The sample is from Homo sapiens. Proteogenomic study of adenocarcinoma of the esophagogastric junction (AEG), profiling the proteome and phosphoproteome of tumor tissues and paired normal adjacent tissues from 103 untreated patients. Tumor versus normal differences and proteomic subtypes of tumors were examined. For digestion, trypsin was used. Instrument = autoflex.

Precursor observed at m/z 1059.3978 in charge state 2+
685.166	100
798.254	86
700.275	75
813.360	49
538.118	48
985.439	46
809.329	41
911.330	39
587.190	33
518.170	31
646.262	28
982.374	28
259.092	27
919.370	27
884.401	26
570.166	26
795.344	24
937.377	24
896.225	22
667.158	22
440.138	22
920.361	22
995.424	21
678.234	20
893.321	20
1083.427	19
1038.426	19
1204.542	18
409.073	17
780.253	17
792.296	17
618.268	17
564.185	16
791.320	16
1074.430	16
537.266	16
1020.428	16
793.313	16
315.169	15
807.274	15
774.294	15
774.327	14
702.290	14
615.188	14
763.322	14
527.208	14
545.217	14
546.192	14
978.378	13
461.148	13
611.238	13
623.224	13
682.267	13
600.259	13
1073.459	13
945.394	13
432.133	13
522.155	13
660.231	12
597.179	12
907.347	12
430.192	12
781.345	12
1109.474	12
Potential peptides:
- LNSDDTYQTALLS(+79.97)GS(+79.97)DEE	0.99
Molecular formula: C80H126N20O43P2 | Calculated monoisotopic mass: 2116.7763 Da | Precursor error: +2.2 ppm | Explained intensity: 47% | Bonds covered: 9 of 17 | Protein: Transmembrane protein 45B (TMEM45B, Q96B21) | Position in protein: 258-275 | Residues whose order the peaks leave open: L1-S3, L12-E18
Annotation: {"685.17": "y6-H3PO4", "798.25": "y7-H3PO4", "809.33": "b7", "911.33": "y8-H3PO4", "518.17": "y5-H3PO4", "646.26": "b6", "982.37": "y9-H3PO4", "259.09": "y2-H2O", "919.37": "b8-H2O", "937.38": "b8", "896.23": "y7", "920.36": "b8-NH3", "1083.43": "y10-H3PO4", "1038.43": "b9", "1204.54": "b11-H2O", "792.30": "b7-NH3", "618.27": "a6", "791.32": "b7-H2O", "1020.43": "b9-H2O", "315.17": "b3", "527.21": "b5-H2O", "545.22": "b5", "461.15": "y4-H3PO4", "432.13": "internal NSDD", "430.19": "b4", "1109.47": "b10"}